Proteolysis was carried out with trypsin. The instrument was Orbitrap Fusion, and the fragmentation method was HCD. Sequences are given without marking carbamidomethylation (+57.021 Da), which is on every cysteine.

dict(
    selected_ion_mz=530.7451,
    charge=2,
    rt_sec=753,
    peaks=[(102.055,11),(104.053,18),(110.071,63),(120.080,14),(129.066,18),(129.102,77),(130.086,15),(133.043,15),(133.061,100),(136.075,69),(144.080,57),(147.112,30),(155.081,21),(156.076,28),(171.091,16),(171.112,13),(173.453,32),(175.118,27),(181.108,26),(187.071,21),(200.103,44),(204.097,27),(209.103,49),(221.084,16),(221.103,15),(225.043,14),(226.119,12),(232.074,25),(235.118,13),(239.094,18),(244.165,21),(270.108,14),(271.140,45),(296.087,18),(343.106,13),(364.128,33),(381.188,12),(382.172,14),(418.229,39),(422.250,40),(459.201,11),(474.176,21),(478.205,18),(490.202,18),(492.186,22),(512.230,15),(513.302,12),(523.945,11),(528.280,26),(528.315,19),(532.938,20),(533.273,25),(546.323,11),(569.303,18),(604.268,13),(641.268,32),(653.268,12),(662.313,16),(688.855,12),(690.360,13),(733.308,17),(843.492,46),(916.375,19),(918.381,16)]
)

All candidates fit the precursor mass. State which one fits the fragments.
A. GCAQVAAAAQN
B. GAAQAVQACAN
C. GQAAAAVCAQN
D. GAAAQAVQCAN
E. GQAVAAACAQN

The answer is GAAAQAVQCAN, option D. b and y ions matched in the spectrum: 1 for A, 5 for B, 3 for C, 8 for D and 3 for E.

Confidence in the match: high, 99%
Identified fragments: b2 (129.066), immonium C(cam) (133.043), y1 (133.061), y2-NH3 (187.071), b3 (200.103), y2 (204.097), b4 (271.140), y3 (364.128), b5-H2O (381.188), b5-NH3 (382.172), internal-AVQC (459.201), y4-H2O (474.176), y4 (492.186), b7 (569.303)